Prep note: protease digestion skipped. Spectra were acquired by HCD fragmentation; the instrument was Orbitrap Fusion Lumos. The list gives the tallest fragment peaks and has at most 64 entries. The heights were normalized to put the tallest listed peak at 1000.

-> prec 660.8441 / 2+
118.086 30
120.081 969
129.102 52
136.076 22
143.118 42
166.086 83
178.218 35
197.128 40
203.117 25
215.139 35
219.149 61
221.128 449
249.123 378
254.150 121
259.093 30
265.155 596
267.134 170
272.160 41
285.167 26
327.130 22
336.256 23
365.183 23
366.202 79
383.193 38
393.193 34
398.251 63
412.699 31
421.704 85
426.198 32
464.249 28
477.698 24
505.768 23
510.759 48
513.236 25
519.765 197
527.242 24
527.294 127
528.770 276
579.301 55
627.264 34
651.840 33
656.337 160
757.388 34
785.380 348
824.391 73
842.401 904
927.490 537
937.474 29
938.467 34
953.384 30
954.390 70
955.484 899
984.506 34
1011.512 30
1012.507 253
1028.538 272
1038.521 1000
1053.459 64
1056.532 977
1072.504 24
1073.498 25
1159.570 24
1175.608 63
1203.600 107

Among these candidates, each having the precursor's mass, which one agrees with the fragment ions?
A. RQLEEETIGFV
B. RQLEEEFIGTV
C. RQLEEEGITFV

Answer: C (RQLEEEGITFV). Matched ions (b and y): 11 for A, 8 for B and 15 for C.

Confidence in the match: almost certain, 99%
Interpreted peaks: {"118.086": "y1", "120.081": "immonium F", "197.128": "int IT-H2O", "215.139": "int IT", "221.128": "int TF-CO", "249.123": "int TF", "254.150": "int GIT-H2O", "259.093": "int EE", "265.155": "y2", "272.160": "int GIT", "285.167": "b2", "366.202": "y3", "393.193": "b6++", "398.251": "b3", "412.699": "b7-H2O++", "421.704": "b7++", "519.765": "b9-H2O++", "527.294": "b4", "528.770": "b9++", "651.840": "precursor-H2O++", "656.337": "b5", "757.388": "a6", "785.380": "b6", "824.391": "b7-H2O", "842.401": "b7", "927.490": "a8", "937.474": "b8-H2O", "938.467": "b8-NH3", "955.484": "b8", "1028.538": "a9", "1038.521": "b9-H2O", "1056.532": "b9", "1175.608": "a10", "1203.600": "b10"}